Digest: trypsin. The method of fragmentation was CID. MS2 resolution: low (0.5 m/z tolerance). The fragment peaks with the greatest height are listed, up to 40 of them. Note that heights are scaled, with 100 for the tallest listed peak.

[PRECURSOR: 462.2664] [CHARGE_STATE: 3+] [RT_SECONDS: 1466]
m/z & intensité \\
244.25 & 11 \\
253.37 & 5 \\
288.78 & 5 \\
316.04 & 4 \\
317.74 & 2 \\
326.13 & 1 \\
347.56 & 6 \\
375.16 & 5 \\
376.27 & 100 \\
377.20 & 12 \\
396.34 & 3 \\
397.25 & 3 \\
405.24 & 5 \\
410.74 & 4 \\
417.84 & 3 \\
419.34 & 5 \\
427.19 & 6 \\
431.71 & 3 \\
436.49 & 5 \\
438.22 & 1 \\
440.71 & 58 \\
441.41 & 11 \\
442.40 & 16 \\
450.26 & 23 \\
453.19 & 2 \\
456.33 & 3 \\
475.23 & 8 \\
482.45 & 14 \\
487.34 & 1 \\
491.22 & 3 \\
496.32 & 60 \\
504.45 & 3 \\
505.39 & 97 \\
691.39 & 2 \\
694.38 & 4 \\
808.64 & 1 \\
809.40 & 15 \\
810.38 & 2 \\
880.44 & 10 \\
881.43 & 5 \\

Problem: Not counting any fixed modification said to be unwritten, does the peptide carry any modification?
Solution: Yes, it carries a TMT 6/10/11-plex tag on the N-terminus and a TMT 6/10/11-plex tag on K8.

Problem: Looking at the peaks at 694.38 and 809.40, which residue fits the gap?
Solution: Here the gap is 115.02, a match for aspartate (D) with its residue mass of 115.03.

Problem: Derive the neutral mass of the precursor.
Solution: 1383.777 Da = 3 × (m/z − 1.00728).

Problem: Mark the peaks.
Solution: y1 376.27, y2 or b7++ 505.39, b2 496.32, b6++ 440.71, b5 809.40, y1 13C 377.20, b6 880.44, y3++ 288.78, b6 13C 881.43, b5++ 405.24, b4 694.38, b6-H2O++ 431.71, b5 13C 810.38, y4 691.39

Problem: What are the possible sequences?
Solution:
  (tmt)-HEVVDAEK(tmt): 0.98